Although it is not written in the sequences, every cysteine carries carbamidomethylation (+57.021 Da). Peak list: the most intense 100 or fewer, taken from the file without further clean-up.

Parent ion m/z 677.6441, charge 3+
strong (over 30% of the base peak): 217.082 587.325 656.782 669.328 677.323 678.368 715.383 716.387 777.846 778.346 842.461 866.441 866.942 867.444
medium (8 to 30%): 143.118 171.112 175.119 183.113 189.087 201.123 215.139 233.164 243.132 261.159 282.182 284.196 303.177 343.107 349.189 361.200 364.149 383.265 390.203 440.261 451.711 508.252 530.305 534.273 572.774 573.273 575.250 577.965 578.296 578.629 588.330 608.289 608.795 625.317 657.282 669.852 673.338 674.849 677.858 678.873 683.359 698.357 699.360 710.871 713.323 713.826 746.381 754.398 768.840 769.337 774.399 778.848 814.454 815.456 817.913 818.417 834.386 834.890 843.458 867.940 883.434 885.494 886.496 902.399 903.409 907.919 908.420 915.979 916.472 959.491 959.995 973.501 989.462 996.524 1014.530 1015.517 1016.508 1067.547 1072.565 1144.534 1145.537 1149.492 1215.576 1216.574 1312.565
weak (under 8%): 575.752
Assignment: SEFIEIYCDQGKEEAGR 0.99
Modifications: only the fixed ones; Calculated monoisotopic mass: 2029.9051 Da; Intensity explained: 26%; Bond coverage: 10 of 16; Measured neutral mass: 2029.910 Da
Peak labels: y1 175.119 | a2 189.087 | b2 217.082 | y3 303.177 | b3 364.149 | internal EFI 390.203 | y10^2 575.250 | y10^2 iso1 575.752 | y11^2 656.782 | y11^2 iso1 657.282 | y12^2 713.323 | y12^2 iso1 713.826 | y7 746.381 | y13-H2O^2 768.840 | y13-H2O^2 iso1 769.337 | y13^2 777.846 | y13^2 iso1 778.346 | y13^2 iso2 778.848 | y14^2 834.386 | y14^2 iso1 834.890 | y15^2 907.919 | y15^2 iso1 908.420 | y9 989.462 | y10 1149.492 | y11 1312.565
Looks chimeric with: QCALEAGWPAPR, 2+, precursor 678.33. Ions: y4 440.261 | y6 683.359 | y7 754.398 | y9 996.524

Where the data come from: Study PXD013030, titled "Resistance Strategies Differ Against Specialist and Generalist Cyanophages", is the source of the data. Sample details: organism: Synechococcus; treatment: cyanophage infection. Protein cleavage by trypsin. Tandem mass spectra were obtained on Q Exactive by means of HCD fragmentation.